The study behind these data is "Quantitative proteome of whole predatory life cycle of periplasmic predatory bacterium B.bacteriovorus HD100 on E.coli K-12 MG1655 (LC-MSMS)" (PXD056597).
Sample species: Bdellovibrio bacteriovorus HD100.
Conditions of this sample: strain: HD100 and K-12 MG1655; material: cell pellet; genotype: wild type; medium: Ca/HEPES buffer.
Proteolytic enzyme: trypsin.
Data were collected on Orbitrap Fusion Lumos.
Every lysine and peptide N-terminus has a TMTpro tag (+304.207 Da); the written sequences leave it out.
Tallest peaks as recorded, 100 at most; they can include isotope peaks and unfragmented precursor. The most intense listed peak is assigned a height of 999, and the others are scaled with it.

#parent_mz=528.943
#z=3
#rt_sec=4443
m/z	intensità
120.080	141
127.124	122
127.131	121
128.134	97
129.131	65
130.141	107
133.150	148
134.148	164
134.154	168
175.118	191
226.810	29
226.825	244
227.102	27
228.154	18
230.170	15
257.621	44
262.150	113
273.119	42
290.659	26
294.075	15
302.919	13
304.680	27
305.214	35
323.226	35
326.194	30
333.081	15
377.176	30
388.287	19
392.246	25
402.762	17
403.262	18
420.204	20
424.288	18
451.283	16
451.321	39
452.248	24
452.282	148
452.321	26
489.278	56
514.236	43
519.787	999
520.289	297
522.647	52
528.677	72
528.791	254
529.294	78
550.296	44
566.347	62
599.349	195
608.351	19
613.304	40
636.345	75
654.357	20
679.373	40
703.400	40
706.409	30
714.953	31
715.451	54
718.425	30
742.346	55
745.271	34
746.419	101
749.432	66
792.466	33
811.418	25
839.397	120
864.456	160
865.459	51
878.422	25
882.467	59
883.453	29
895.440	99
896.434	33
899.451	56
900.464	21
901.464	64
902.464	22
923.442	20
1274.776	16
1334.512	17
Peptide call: FFFPEVHDSR [firm]
Mods: only the fixed ones
Formula: C69[13C]7H106N16[15N]2O19
Calculated mass: 1583.8057 Da
Matched intensity: 38%
Bonds covered: 9 of 9
Source protein: Uncharacterized protein (Bd2696, Q6MJS3)
Species: Bdellovibrio bacteriovorus
Neutral mass: 1583.807 Da
Stretches of unproven order: none
Identified fragments:
175.118,y1
262.150,y2
377.176,y3
514.236,y4
257.621,y4^2
613.304,y5
742.346,y6
839.397,y7
420.204,y7^2
452.282,b1
599.349,b2
746.419,b3
424.288,a1
718.425,a3
120.080,F immonium
305.214,tag ion
127.124,reporter
127.131,reporter
128.134,reporter
129.131,reporter
130.141,reporter
133.150,reporter
134.148,reporter
134.154,reporter